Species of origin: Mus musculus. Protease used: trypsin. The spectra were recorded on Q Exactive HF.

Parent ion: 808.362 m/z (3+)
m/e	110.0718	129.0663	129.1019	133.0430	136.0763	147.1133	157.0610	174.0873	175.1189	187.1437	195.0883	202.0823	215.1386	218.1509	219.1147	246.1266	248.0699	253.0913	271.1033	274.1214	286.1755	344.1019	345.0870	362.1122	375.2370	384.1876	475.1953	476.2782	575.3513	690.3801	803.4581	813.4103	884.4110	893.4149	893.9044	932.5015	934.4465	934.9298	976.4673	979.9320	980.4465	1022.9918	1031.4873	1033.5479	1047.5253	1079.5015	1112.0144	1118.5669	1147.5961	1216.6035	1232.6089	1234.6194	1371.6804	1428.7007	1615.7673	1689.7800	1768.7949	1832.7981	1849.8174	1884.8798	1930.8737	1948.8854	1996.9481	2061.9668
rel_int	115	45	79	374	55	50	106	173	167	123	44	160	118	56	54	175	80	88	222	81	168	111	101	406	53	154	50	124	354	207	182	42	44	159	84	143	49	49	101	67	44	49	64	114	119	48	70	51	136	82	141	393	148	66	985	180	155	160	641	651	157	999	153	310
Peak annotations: [(175.1189, "y1"), (375.2370, "y3"), (476.2782, "y4"), (575.3513, "y5"), (690.3801, "y6"), (803.4581, "y7"), (932.5015, "y8"), (1033.5479, "y9"), (1147.5961, "y10"), (1234.6194, "y11"), (1371.6804, "y12"), (1428.7007, "y13"), (1689.7800, "y15"), (1849.8174, "y16"), (1948.8854, "y17"), (2061.9668, "y18"), (1031.4873, "y18^2"), (202.0823, "b2"), (362.1122, "b3"), (475.1953, "b4"), (1216.6035, "y11-18"), (1832.7981, "y16-17"), (1884.8798, "y17-64"), (1930.8737, "y17-18"), (344.1019, "b3-18"), (345.0870, "b3-17"), (174.0873, "a2"), (195.0883, "int GH"), (246.1266, "int C[+57.0215]I-28"), (248.0699, "int SC[+57.0215]"), (274.1214, "int C[+57.0215]I"), (110.0718, "imm. H"), (133.0430, "imm. C(cam)")]
Possible identities:
- NSC[+57.0215]IVC[+57.0215]NM[+15.9949]GHSNTEIDVTSLR | 0.99
PTMs: carbamidomethylation on C3, carbamidomethylation on C6 and oxidation on M8
Molecular formula: C95H159N31O37S3
Monoisotopic mass: 2422.0675 Da
Matched intensity: 66%
Cleavages seen: 17 of 20
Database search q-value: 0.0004
From protein: S-adenosylhomocysteine hydrolase-like protein 1 (Ahcyl1, Q80SW1)
Position in protein: 390-410
Taxon: Mus musculus
Order taken from the database: N1-S2, N7-M8, S19-L20